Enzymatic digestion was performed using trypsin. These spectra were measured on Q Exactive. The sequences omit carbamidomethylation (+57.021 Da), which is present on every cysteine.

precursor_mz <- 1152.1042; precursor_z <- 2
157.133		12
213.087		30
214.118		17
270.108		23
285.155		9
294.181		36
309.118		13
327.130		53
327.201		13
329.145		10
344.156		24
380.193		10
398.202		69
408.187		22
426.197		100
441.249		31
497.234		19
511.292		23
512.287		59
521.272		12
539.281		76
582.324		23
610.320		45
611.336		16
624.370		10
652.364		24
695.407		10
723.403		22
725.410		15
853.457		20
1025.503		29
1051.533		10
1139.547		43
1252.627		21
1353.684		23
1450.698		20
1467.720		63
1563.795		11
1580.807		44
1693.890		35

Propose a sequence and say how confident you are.
ALPDGGVIINTLNGDQNVAFFK - 0.99

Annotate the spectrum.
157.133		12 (a2)
213.087		30 (int PD)
214.118		17 (int NV)
270.108		23 (int PDG)
285.155		9 (int LNG)
294.181		36 (y2)
309.118		13 (n/a)
327.130		53 (int PDGG)
327.201		13 (int GGVI)
329.145		10 (int DGGV)
344.156		24 (n/a)
380.193		10 (n/a)
398.202		69 (n/a)
408.187		22 (n/a)
426.197		100 (int PDGGV)
441.249		31 (y3)
497.234		19 (n/a)
511.292		23 (n/a)
512.287		59 (y4)
521.272		12 (n/a)
539.281		76 (int PDGGVI)
582.324		23 (a7)
610.320		45 (b7)
611.336		16 (n/a)
624.370		10 (n/a)
652.364		24 (n/a)
695.407		10 (a8)
723.403		22 (b8)
725.410		15 (n/a)
853.457		20 (y7)
1025.503		29 (y9)
1051.533		10 (y20-NH3++)
1139.547		43 (y10)
1252.627		21 (y11)
1353.684		23 (y12)
1450.698		20 (y13-NH3)
1467.720		63 (y13)
1563.795		11 (n/a)
1580.807		44 (y14)
1693.890		35 (y15)

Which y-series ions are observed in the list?
y2, y3, y4, y7, y9, y10, y11, y12, y13, y14 and y15.

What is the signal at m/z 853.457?
At m/z 853.457 the ion is y7, which denotes the last 7 residues (QNVAFFK), charge 1+.

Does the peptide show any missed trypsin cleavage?
No missed sites.